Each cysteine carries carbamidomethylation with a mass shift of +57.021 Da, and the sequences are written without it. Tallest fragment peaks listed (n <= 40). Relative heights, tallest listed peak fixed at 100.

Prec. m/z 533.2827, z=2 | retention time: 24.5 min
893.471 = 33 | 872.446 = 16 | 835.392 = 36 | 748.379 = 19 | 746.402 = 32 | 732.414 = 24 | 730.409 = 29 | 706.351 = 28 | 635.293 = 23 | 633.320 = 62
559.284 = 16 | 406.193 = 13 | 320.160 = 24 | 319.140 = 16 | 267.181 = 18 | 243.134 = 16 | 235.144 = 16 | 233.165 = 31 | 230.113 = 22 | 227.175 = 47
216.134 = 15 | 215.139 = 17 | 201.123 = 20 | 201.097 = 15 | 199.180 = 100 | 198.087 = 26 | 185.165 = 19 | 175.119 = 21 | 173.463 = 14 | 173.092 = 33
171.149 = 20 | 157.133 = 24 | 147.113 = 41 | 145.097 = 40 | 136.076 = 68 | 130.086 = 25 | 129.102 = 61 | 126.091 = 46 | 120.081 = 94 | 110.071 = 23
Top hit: TAFIGAVGSDK, very high, 99%
Elemental formula: C47H76N12O16
Theoretical neutral mass: 1064.5502 Da
Mass error: +0.6 ppm
Bonds covered: 5 of 10
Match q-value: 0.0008
Observed mass: 1064.551 Da
Identified fragments: {"immonium F": 120.081, "y1-H2O": 129.102, "y1-NH3": 130.086, "a2": 145.097, "y1": 147.113, "b2": 173.092, "b3": 320.160, "y4": 406.193, "y7": 633.320, "y8": 746.402, "y9": 893.471}

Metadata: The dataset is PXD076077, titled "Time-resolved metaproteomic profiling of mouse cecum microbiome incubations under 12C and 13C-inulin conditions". The digest was prepared with trypsin. Fragmentation: HCD; instrument: Orbitrap Fusion.